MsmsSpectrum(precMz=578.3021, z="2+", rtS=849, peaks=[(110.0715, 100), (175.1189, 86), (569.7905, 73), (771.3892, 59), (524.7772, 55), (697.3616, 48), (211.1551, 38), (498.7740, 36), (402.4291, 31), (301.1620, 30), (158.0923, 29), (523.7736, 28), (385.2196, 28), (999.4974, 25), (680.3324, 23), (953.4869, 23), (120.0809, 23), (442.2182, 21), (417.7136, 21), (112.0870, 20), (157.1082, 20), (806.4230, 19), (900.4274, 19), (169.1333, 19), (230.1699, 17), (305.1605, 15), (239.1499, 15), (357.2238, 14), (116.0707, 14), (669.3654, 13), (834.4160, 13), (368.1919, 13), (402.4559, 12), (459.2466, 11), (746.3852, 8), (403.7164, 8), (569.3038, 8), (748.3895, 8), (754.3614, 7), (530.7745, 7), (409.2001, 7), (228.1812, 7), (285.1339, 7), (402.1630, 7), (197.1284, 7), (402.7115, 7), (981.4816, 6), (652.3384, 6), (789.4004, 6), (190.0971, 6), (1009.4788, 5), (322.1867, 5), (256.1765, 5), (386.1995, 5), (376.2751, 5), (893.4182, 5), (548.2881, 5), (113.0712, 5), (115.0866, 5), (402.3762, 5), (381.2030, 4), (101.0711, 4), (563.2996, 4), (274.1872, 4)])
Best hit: RVEPSQHFR [90%]
Modifications: none | Molecular formula: C50H78N18O14 | Calculated mass: 1154.5945 Da | Error: -4.2 ppm | Intensity explained: 65% | Bonds covered: 7 of 8 | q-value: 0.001 | Protein match: Lamina-associated polypeptide 2, isoform beta (Tmpo, Q62733) | Location: 260-268 | Neutral mass: 1154.590 Da
Assigned peaks:
m/z 101.0711: Q immonium
m/z 110.0715: H immonium
m/z 112.0870: R-NH3 immonium
m/z 120.0809: F immonium
m/z 157.1082: y1-H2O
m/z 158.0923: y1-NH3
m/z 175.1189: y1
m/z 228.1812: a2
m/z 239.1499: b2-NH3
m/z 256.1765: b2
m/z 285.1339: internal HF
m/z 305.1605: y2-NH3
m/z 322.1867: y2
m/z 357.2238: a3
m/z 368.1919: b3-NH3
m/z 385.2196: b3
m/z 386.1995: y6²⁺
m/z 409.2001: b7-NH3²⁺
m/z 417.7136: b7²⁺
m/z 442.2182: y3-NH3
m/z 459.2466: y3
m/z 569.3038: b5
m/z 569.7905: parent-NH3²⁺
m/z 669.3654: a6
m/z 680.3324: b6-NH3
m/z 697.3616: b6
m/z 754.3614: y6-NH3
m/z 771.3892: y6
m/z 806.4230: a7
m/z 834.4160: b7
m/z 900.4274: y7
m/z 981.4816: b8
m/z 999.4974: y8

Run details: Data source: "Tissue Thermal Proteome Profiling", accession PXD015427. Sample source (organism): Rattus norvegicus. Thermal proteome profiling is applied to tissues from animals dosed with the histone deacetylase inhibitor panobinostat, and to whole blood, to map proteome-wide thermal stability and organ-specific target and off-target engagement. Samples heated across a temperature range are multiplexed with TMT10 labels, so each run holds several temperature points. Protein cleavage by trypsin. Acquisition details: instrument Q Exactive, fragmentation HCD.